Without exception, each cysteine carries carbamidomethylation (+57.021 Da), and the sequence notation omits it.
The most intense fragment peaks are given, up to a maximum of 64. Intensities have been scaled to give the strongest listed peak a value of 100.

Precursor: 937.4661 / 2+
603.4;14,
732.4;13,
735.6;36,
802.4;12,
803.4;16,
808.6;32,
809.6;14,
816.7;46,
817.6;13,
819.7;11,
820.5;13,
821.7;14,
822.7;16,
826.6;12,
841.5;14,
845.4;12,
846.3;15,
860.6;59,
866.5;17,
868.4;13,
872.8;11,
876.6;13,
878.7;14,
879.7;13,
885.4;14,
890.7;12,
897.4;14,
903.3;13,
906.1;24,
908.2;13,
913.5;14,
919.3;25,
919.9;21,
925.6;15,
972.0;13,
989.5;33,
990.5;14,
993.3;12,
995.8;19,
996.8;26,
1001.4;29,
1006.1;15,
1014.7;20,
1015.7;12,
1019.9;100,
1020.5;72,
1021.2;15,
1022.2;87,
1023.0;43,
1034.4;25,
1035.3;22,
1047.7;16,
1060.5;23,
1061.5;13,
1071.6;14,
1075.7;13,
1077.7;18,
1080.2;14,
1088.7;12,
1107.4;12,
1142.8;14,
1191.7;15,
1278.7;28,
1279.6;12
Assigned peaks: 603.4 -> y6, 732.4 -> y7, 803.4 -> y8, 860.6 -> y9, 885.4 -> b9, 989.5 -> y10, 990.5 -> y10+i, 1014.7 -> b10, 1015.7 -> b10+i, 1060.5 -> y11, 1061.5 -> y11+i, 1071.6 -> b11, 1142.8 -> b12, 1191.7 -> y12, 1278.7 -> y13, 1279.6 -> y13+i
Top hit: NVVGLISMAEGAEAGQEAK
ID confidence: strong, 90%
Other possibilities: none in contention
Formula: C78H132N22O29S
Precursor mass error: -4.0 ppm
Share of listed intensity explained: 23%
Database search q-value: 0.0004

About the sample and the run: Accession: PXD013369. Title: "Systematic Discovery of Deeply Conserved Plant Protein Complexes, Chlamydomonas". Sample origin: Chlamydomonas reinhardtii. Sample conditions: run type: fraction series; strain: UTEX 2337 (cell wall-less); material: whole cells; extract: nuclear extract (CelLytic PN kit); method: size exclusion fractionation (BioSep-SEC-s4000), Orbitrap Fusion; fraction: 34. For digestion, trypsin was used. MS2 resolution: low (0.5 m/z tolerance).